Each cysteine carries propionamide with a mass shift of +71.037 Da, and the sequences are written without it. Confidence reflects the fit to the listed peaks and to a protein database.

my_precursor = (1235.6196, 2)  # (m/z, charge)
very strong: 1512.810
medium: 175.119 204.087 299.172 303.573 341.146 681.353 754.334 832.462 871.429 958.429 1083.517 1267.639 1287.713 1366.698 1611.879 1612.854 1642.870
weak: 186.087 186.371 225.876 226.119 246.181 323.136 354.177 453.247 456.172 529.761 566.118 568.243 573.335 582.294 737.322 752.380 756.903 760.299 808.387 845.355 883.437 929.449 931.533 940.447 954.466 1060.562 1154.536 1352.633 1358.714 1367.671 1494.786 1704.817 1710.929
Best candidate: NAIDDGCVVPGAGAVEVAMAEALVK
Est. probability: 0.90
Modified residues: only the fixed ones
Error: +0.1 ppm
Explained intensity: 56%
Backbone bonds with an ion: 11 of 24
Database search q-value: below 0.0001
Species: Bos taurus
Peak annotations:
1512.810 → y16
1611.879 → y17
299.172 → b3
1287.713 → y13
958.429 → b9
832.462 → y8
1710.929 → y18
1060.562 → y10
756.903 → y16(2+)
226.119 → int(PGA)
1358.714 → y14
931.533 → y9
1494.786 → y16-18
760.299 → b7
453.247 → int(PGAGAV)
568.243 → b6-18
354.177 → int(PGAGA)
246.181 → y2
186.087 → b2

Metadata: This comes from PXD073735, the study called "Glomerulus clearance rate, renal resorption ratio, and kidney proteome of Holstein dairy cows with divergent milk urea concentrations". This sample is of Bos taurus origin. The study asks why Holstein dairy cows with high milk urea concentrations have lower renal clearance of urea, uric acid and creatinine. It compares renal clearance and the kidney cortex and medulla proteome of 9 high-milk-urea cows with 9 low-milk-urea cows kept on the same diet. Digestion enzyme: trypsin. The instrument was Q Exactive HF.